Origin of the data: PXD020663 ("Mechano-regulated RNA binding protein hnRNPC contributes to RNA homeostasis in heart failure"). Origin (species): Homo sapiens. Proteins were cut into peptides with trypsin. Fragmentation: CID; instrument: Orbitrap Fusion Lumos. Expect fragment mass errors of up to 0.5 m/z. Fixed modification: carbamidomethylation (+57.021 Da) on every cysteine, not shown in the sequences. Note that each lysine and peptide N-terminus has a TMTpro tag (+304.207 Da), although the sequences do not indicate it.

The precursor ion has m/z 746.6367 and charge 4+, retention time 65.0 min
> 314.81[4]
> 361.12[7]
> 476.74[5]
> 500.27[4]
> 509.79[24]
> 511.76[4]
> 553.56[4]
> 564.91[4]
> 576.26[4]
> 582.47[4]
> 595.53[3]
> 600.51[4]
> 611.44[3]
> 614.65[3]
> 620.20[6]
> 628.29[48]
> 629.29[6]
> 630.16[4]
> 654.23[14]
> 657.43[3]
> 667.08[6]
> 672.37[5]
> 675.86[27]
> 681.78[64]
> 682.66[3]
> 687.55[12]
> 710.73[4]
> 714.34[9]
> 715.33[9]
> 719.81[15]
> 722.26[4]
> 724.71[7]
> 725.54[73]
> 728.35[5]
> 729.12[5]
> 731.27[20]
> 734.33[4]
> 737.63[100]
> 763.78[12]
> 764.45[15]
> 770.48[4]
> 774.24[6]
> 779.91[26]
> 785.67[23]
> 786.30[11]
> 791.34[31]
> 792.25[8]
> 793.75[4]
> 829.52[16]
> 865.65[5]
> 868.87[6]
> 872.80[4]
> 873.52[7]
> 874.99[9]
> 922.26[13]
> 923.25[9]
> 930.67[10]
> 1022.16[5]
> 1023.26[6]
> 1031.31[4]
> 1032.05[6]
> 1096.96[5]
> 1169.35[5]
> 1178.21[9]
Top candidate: KDLYANNVMSGGTTMYPGIADR via the M+1 peak
Match confidence: 70%
Competing matches: KDLYANN[Deamidated]VMSGGTTMYPGIADR (10%); other (20%)
Neutral mass: 2982.518 Da (M+1 peak)
Matched peaks, assuming the first: 361.12 -> y3 | 628.29 -> y6 | 629.29 -> y6 13C | 714.34 -> b7^2 | 719.81 -> y14-H2O^2 | 737.63 -> b1 | 763.78 -> b8^2 | 791.34 -> y7 | 792.25 -> y7 13C | 829.52 -> b9^2 | 922.26 -> y8 | 923.25 -> y8 13C | 1178.21 -> b16^2